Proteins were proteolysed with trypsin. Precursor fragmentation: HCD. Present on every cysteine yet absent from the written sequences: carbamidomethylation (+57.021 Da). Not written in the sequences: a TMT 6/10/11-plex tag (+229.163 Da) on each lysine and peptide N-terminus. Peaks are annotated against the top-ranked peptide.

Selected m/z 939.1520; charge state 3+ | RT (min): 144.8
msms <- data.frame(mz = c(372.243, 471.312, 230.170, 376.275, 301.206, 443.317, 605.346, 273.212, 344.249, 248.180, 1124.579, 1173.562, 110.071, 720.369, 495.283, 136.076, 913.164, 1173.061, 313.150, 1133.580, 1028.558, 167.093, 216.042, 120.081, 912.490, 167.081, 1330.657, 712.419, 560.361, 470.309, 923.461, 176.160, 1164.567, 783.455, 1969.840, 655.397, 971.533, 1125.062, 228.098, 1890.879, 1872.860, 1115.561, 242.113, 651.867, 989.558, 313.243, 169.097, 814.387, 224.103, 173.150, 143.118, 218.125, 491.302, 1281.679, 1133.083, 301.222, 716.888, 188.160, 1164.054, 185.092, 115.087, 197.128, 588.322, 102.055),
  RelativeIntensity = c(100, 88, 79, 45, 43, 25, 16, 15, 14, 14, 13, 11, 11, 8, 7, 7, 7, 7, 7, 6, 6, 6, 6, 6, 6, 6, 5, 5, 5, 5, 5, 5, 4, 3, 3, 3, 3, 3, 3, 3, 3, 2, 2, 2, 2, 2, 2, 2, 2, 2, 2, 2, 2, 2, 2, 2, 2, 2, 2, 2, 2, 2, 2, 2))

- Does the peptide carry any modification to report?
  Yes, as follows: phosphorylation on Y12.

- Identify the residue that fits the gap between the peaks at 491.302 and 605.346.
  The distance between the peaks is 114.044, which fits the residue mass of asparagine (N), 114.043.

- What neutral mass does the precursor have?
  A neutral mass of 2814.434 Da follows from (m/z − 1.00728) × 3.

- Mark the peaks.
  102.06 [imm E], 136.08 [imm Y], 167.08 [PS-H2O internal], 185.09 [PS internal], 197.13 [VP internal], 216.04 [imm Y(ph)], 224.10 [PSG-H2O internal], 230.17 [tag ion], 242.11 [PSG internal], 273.21 [a1], 301.21 [b1], 313.15 [PSGA internal], 344.25 [a2], 372.24 [b2], 376.28 [y1], 443.32 [a3], 471.31 [b3], 491.30 [y2], 495.28 [y6++], 588.32 [y3-NH3], 605.35 [y3], 651.87 [y9++], 655.40 [b5], 712.42 [b6], 720.37 [y4], 783.46 [b7], 971.53 [b9], 989.56 [y6], 1028.56 [b10], 1164.05 [y19-H2O++], 1173.06 [y19++], 1173.56 [y19++ 13C]

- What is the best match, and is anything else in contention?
  AAVPSGASTGIY[Phospho]EALELRDNDK 0.99

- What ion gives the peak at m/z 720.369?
  The peak at m/z 720.369 belongs to y4, i.e. the last 4 residues (DNDK), charge 1+.

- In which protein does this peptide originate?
  Alpha-enolase (Eno1, P17182), residues 33 to 54 (not unique: other genes encoding it, 1).

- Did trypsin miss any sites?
  Total missed: 1 (after R18).

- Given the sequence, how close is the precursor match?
  The mass error is +4.8 ppm, as the calculated m/z is 939.1475.